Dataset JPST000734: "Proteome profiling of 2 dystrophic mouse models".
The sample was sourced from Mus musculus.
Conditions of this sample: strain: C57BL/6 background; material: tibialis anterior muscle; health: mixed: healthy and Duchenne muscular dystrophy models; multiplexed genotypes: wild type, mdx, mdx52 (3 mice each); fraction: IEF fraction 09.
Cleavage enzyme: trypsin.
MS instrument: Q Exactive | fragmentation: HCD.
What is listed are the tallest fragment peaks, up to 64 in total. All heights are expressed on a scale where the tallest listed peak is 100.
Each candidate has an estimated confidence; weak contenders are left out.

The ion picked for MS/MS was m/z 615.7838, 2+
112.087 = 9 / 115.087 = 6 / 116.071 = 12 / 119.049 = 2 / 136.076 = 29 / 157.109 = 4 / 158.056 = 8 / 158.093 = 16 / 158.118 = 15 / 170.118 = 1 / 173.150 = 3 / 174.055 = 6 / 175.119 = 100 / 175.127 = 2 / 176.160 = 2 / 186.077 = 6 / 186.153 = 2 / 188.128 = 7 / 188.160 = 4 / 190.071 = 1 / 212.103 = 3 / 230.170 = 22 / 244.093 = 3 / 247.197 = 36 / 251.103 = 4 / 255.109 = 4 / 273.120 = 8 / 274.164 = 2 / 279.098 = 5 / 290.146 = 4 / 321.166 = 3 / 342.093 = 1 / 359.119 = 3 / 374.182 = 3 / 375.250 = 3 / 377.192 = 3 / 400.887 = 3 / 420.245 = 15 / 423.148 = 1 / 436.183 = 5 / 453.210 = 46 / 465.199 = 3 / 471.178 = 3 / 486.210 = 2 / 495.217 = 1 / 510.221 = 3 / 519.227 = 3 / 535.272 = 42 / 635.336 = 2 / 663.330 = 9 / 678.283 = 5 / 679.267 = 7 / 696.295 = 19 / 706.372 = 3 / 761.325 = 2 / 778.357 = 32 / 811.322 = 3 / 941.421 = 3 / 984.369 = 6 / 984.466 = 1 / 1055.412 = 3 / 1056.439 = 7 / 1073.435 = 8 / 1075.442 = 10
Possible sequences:
1. [TMT6plex]-W[Trp->Kynurenin]DQDYDR [strong, 90%]
Monoisotopic mass: 1229.5516 Da
Precursor error: +1.2 ppm
Intensity explained: 68%
Bond coverage: 6 of 6
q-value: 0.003
From protein: Twinfilin-2 (Twf2, Q9Z0P5)
Protein positions: 49-55
Organism: Mus musculus
Observed mass: 1229.553 Da
Order taken from the database: none
Ion assignments: y1 = 175.119, y3 = 453.210, b2 = 535.272, b4 = 778.357, immonium Y = 136.076, cleaved tag = 230.170, y5 = 696.295, y1-NH3 = 158.093, b1 = 420.245, immonium R-NH3 = 112.087, b3 = 663.330, y2-NH3 = 273.120, b6 = 1056.439, y5-NH3 = 679.267, y5-H2O = 678.283, internal DY = 279.098, y3-NH3 = 436.183, internal DY-CO = 251.103, y2 = 290.146, y1-H2O = 157.109, y6 = 811.322, internal DQ = 244.093, internal DQD = 359.119, b5 = 941.421, a3 = 635.336, b4-NH3 = 761.325